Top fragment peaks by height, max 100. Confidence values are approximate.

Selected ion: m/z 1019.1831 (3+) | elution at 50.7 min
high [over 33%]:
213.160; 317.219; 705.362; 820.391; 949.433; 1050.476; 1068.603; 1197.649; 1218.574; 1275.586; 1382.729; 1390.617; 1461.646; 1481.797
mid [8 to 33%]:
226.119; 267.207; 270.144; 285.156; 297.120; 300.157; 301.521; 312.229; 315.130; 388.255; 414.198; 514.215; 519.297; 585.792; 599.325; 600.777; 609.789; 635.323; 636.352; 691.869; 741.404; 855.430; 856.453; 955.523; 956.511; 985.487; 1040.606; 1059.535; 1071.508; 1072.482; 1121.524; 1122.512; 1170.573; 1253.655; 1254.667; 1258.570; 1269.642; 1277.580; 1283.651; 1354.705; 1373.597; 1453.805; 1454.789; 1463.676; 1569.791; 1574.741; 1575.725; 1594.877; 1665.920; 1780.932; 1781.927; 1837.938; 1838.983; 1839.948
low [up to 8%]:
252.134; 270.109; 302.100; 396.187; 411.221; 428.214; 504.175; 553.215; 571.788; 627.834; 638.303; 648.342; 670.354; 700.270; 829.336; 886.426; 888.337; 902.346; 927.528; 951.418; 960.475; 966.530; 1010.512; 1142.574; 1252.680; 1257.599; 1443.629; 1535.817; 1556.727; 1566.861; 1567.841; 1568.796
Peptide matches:
1. VIVSEGDRVIEGQVLADGPATEN(deam)GEMALGK (99%)
Calculated mass: 3054.5179 Da
Mass error: +3.1 ppm
Share of listed intensity explained: 73%
Bond coverage: 22 of 29
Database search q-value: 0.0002
Observed mass: 3054.527 Da
Order taken from the database: V1-I2, S4-R8, L28-K30
Matched peaks:
- 317.22: y3
- 388.26: y4
- 519.30: y5
- 648.34: y6
- 705.36: y7
- 820.39: y8
- 949.43: y9
- 1050.48: y10
- 1121.52: y11
- 1218.57: y12
- 609.79: y12(2+)
- 1275.59: y13
- 638.30: y13(2+)
- 1390.62: y14
- 1461.65: y15
- 1574.74: y16
- 213.16: b2
- 312.23: b3
- 856.45: b8
- 955.52: b9
- 1068.60: b10
- 1197.65: b11
- 599.33: b11(2+)
- 1254.67: b12
- 627.83: b12(2+)
- 1382.73: b13
- 691.87: b13(2+)
- 1481.80: b14
- 741.40: b14(2+)
- 1594.88: b15
- 1665.92: b16
- 1780.93: b17
- 600.78: y12-18(2+)
- 1258.57: y13-17
- 1373.60: y14-17
- 1443.63: y15-18
- 1556.73: y16-18
- 927.53: a9
- 1040.61: a10
- 1453.81: a14
- 226.12: internal-GPA
- 252.13: internal-PAT-18
- 270.11: internal-DGP
- 270.14: internal-PAT
- 285.16: internal-GQV
- 297.12: internal-EGQ-18
- 300.16: internal-IEG
- 302.10: internal-EGD
- 315.13: internal-EGQ
- 414.20: internal-EGQV
- 428.21: internal-IEGQ
- 514.22: internal-PATEN(deam)
- 1781.93: b17+i

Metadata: Sample source (organism): Streptomyces peucetius subsp. caesius. Peptides were generated by digestion with trypsin. MS/MS on Q Exactive HF, fragmentation by HCD.